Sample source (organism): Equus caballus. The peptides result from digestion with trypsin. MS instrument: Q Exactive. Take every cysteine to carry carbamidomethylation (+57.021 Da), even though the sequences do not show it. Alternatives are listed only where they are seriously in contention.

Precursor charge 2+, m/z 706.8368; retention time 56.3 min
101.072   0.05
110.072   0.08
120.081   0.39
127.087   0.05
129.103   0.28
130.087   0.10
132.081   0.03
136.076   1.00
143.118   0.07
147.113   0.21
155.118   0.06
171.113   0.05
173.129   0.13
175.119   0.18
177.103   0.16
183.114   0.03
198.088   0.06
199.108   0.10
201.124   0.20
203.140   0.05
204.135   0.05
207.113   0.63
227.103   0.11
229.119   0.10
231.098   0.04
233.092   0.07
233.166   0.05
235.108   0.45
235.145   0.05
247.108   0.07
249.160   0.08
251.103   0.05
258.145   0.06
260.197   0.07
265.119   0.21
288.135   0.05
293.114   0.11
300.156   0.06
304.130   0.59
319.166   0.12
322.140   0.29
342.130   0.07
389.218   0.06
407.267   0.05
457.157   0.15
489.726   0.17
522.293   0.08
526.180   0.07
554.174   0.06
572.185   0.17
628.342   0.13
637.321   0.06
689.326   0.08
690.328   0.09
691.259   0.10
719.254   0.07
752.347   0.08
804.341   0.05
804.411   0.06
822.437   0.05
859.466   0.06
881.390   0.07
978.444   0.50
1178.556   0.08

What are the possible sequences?
AYSLPEDDDFLK
Chance of being right: 0.99

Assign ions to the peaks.
* 120.08 = F immonium
* 129.10 = y1-H2O
* 130.09 = y1-NH3
* 136.08 = Y immonium
* 147.11 = y1
* 173.13 = int SL-CO
* 183.11 = int SL-H2O
* 199.11 = int PE-CO
* 201.12 = int SL
* 207.11 = a2
* 227.10 = int PE
* 233.09 = int YS-H2O
* 235.11 = b2
* 251.10 = int YS
* 260.20 = y2
* 304.13 = b3-H2O
* 322.14 = b3
* 342.13 = int PED
* 407.27 = y3
* 457.16 = int PEDD
* 489.73 = y8 2+
* 522.29 = y4
* 572.19 = int PEDDD
* 637.32 = y5
* 719.25 = int PEDDDF
* 752.35 = y6
* 881.39 = y7
* 978.44 = y8
* 1178.56 = y10

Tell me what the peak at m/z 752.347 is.
The identity of the m/z 752.347 peak is y6: the last 6 residues (DDDFLK), charge 1+.

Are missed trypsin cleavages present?
Missed sites: 0.